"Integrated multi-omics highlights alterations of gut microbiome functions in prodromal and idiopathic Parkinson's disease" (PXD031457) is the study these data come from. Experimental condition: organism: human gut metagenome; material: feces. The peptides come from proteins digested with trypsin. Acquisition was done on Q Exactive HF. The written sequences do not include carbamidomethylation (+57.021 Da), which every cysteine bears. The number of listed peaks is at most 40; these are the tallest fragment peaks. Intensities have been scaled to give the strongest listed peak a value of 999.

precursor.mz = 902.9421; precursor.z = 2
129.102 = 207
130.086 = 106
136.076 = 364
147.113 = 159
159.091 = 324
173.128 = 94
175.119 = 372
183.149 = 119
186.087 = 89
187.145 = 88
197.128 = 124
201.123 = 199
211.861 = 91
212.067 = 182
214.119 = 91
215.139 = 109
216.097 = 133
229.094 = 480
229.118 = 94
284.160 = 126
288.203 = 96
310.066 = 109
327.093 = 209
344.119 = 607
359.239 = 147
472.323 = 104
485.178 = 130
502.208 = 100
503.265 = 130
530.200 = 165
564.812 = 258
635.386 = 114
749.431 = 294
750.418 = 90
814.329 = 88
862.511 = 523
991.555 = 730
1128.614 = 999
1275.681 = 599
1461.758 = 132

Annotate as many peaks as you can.
  175.12 y1
  288.20 y2
  359.24 y3
  472.32 y4
  635.39 y5
  749.43 y6
  862.51 y7
  991.56 y8
  1128.61 y9
  564.81 y9^2
  1275.68 y10
  1461.76 y11
  229.09 b2
  344.12 b3
  530.20 b4
  814.33 b6
  212.07 b2-NH3
  327.09 b3-NH3
  136.08 Imm-Y
  159.09 Imm-W

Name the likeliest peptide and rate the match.
NNDWFHELNYIALR (confidence 0.99)

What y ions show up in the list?
y1, y2, y3, y4, y5, y6, y7, y8, y9, y10 and y11.

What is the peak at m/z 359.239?
The peak at m/z 359.239 comes from y3, that is, the last 3 residues (ALR), charge 1+.

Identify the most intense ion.
The identity of the m/z 1128.614 peak is y9: the last 9 residues (HELNYIALR), charge 1+.

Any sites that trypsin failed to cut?
Zero missed sites.